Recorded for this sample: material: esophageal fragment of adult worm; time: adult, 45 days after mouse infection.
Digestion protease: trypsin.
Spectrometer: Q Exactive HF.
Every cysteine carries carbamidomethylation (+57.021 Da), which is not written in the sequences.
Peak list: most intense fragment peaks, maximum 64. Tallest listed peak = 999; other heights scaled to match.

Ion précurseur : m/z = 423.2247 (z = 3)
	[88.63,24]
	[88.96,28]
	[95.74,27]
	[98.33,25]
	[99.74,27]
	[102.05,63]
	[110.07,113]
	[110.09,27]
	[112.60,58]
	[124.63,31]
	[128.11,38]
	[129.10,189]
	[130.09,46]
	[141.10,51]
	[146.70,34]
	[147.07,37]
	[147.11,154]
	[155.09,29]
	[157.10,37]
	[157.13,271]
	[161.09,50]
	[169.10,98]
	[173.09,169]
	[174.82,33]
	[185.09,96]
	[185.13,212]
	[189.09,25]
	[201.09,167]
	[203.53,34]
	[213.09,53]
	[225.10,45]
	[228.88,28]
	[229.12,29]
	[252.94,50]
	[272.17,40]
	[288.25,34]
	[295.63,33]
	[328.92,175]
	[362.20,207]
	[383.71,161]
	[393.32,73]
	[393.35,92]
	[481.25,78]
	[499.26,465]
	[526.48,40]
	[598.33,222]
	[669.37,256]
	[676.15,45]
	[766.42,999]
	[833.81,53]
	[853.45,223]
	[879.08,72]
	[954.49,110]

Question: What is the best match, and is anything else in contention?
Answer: IAETSPAVHGGTK
Est. probability: 0.99

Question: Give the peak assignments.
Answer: 147.11 -> y1; 362.20 -> y4; 499.26 -> y5; 598.33 -> y6; 669.37 -> y7; 766.42 -> y8; 383.71 -> y8++; 853.45 -> y9; 954.49 -> y10; 185.13 -> b2; 129.10 -> y1-H2O; 130.09 -> y1-NH3; 173.09 -> y4-NH3++; 481.25 -> y5-H2O; 157.13 -> a2; 141.10 -> int. PA-CO; 157.10 -> int. SP-CO; 161.09 -> int. TS-CO; 169.10 -> int. PA; 185.09 -> int. SP; 189.09 -> int. TS; 201.09 -> int. AE; 102.05 -> immonium E; 110.07 -> immonium H

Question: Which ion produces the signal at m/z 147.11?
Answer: Identity of m/z 147.11: y1 - the last residue (K), charge 1+.